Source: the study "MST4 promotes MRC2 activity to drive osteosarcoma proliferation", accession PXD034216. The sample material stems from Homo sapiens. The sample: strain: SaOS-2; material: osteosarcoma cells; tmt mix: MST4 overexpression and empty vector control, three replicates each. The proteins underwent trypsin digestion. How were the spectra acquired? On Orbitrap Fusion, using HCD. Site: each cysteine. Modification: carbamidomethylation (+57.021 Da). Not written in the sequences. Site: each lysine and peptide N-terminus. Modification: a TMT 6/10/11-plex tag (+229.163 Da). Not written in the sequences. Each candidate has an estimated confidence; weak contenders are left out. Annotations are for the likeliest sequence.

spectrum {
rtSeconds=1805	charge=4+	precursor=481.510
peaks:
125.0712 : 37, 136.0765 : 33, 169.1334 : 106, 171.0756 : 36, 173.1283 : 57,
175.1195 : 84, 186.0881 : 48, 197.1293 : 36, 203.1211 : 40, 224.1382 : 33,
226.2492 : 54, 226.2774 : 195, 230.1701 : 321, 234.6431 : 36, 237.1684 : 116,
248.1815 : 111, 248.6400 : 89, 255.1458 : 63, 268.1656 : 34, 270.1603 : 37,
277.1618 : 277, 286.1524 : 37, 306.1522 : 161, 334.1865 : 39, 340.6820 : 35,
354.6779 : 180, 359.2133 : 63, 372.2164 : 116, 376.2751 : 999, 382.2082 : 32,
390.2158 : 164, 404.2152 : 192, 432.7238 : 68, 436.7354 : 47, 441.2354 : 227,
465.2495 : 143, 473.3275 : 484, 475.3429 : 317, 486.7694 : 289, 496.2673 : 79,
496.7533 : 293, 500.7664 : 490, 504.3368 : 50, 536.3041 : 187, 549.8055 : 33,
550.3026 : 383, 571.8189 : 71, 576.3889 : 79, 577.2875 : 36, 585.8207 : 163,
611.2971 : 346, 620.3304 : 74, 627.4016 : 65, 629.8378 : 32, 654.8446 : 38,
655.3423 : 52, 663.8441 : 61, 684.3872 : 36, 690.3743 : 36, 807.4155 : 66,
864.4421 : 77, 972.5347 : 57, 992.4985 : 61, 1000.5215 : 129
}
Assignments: 169.1334 = internal PV-CO, 186.0881 = internal GQ, 197.1293 = internal PV, 230.1701 = tag ion, 237.1684 = y2++, 248.6400 = b2++, 306.1522 = b3++, 354.6779 = b4++, 359.2133 = b1, 376.2751 = y1, 382.2082 = internal PVGQ, 404.2152 = b5++, 432.7238 = b6++, 473.3275 = y2, 496.2673 = b2, 496.7533 = b7++, 611.2971 = b3, 684.3872 = y4-NH3, 807.4155 = b5, 864.4421 = b6, 992.4985 = b7
Matches:
- EHDPVGQMVNNPK | 99%
Modified residues: only the fixed ones | Explained intensity: 46% | Backbone bonds with an ion: 9 of 12 | Protein's organism: Homo sapiens | Measured neutral mass: 1922.011 Da